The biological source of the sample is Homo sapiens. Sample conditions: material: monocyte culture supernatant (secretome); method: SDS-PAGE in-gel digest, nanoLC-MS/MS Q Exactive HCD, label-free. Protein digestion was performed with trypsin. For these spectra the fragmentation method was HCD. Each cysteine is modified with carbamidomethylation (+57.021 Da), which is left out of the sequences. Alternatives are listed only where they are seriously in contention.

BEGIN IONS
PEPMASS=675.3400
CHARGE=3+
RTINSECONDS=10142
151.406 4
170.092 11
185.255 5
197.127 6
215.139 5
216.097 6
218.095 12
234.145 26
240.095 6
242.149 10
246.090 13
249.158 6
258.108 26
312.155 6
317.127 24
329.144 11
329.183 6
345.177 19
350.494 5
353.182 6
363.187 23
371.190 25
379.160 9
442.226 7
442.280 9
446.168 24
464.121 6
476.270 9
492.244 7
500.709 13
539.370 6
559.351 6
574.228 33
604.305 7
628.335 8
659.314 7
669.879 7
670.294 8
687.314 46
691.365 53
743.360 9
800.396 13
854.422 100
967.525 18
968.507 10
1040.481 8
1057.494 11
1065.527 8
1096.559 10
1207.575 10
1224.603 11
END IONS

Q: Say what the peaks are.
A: 216.097 internal SQ, 218.095 a2, 234.145 y2, 240.095 internal EQ-H2O, 242.149 internal QI, 246.090 b2, 258.108 internal EQ, 317.127 b3, 329.144 internal AEQ, 329.183 internal SQI, 345.177 y3-H2O, 353.182 internal EQI-H2O, 363.187 y3, 371.190 internal EQI, 379.160 internal YSQ, 442.226 internal AEQI, 446.168 b4, 476.270 y4, 492.244 internal IYSQ, 574.228 b5, 659.314 a6, 670.294 b6-NH3, 687.314 b6, 691.365 y6, 800.396 b7, 854.422 y7, 1040.481 b9-NH3, 1057.494 b9, 1096.559 y9, 1207.575 y10-NH3, 1224.603 y10

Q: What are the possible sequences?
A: NMAEQIIQEIYSQIQ(+0.98)SK
Certainty: confident, 99%

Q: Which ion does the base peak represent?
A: The ion y7 gives the peak at m/z 854.422; it corresponds to the last 7 residues (YSQIQSK), charge 1+.